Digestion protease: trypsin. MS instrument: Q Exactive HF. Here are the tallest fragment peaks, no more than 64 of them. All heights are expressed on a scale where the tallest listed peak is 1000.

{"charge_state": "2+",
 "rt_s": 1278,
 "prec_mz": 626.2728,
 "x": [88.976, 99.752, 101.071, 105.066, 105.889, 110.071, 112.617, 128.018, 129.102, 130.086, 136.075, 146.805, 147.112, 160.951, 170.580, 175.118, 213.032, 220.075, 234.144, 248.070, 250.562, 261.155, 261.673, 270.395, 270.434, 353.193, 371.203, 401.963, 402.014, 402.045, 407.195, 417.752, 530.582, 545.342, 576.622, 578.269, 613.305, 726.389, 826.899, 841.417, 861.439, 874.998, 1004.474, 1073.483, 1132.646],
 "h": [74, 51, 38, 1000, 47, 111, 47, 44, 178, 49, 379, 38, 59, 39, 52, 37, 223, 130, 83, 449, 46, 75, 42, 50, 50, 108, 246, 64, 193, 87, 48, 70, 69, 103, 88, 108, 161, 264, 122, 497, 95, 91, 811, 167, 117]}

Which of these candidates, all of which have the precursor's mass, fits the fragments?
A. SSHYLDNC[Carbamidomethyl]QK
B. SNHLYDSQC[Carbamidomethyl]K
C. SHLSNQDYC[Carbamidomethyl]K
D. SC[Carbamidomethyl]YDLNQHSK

D; SC[Carbamidomethyl]YDLNQHSK.

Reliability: 0.99
Interpreted peaks:
| m/z | ion |
|---|---|
| 1004.474 | y8 |
| 841.417 | y7 |
| 248.070 | b2 |
| 136.075 | immonium Y |
| 726.389 | y6 |
| 371.203 | y3 |
| 129.102 | y1-H2O |
| 613.305 | y5 |
| 220.075 | a2 |
| 110.071 | immonium H |
| 353.193 | y3-H2O |
| 234.144 | y2 |
| 147.112 | y1 |
| 130.086 | y1-NH3 |
| 101.071 | immonium Q |